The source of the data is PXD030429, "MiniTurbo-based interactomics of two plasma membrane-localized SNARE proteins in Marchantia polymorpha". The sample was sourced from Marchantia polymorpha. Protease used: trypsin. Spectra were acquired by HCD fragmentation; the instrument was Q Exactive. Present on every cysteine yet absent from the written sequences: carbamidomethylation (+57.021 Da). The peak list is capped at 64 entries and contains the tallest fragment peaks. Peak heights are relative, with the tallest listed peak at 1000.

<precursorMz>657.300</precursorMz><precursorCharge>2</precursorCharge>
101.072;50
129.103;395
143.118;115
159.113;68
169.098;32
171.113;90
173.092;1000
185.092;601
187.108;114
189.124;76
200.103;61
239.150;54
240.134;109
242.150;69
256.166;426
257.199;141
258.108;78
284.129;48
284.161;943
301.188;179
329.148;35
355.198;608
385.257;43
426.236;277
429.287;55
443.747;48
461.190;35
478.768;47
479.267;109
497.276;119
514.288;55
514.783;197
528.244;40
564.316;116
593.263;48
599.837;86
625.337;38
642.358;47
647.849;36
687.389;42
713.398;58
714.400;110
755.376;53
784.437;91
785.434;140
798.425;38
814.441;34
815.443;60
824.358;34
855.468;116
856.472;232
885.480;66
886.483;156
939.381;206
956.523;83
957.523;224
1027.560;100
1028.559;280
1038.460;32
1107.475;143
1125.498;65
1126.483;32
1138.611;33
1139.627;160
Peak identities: 189.124 (y2 +VA), 593.263 (b5), 824.358 (b8 +SGS), 939.381 (b9 +D), 1038.460 (b10 +V), 1125.498 (b11 +S), 171.113 (y2-H2O), 461.190 (b9-H2O++), 1107.475 (b11-H2O)
Call: RTDGYSGSDVSVA (confidence 0.65)
Measured neutral mass: 1312.585 Da